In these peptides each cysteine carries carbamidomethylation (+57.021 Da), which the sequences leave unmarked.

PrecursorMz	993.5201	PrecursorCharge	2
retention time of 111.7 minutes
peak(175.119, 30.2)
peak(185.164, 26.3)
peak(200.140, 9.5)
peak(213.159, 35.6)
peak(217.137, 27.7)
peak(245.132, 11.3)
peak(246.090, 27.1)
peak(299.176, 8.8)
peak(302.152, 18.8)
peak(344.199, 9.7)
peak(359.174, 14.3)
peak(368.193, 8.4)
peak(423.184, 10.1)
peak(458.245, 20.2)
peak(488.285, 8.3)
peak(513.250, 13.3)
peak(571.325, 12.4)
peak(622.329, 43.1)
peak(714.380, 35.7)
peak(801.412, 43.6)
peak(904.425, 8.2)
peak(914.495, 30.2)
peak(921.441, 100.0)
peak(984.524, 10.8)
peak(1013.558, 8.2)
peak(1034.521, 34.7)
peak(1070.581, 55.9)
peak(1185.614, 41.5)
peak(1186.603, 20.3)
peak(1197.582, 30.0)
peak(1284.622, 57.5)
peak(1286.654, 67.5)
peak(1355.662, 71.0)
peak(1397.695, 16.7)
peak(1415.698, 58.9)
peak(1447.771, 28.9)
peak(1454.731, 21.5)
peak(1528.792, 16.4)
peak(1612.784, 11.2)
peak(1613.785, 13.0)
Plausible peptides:
* LVMNIETDGVISPEEAIR [90%]
PTMs: none
Elemental formula: C85H144N22O30S
Cleavages seen: 13 of 17
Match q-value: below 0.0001
Organism: Cupriavidus metallidurans
Residues the ladder does not order: L1-V2, P13-E14, E15-I17
Ions assigned: 175.12 y1, 185.16 a2, 213.16 b2, 246.09 internal MN, 344.20 b3, 359.17 internal MNI, 458.25 b4, 488.29 y4, 571.33 b5, 714.38 y6, 801.41 b7, 914.50 y8, 1013.56 y9, 1070.58 y10, 1185.61 b11, 1286.65 y12, 1397.70 y13-H2O, 1415.70 y13, 1528.79 y14

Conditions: Taxonomy: Cupriavidus metallidurans CH34. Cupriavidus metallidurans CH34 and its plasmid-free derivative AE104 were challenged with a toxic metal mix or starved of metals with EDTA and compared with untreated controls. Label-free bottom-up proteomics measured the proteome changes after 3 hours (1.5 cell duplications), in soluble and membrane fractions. Experimental condition: medium: Tris-buffered mineral salt medium with sodium gluconate. The digestion used trypsin. MS instrument: Orbitrap Exploris 480 | fragmentation: HCD.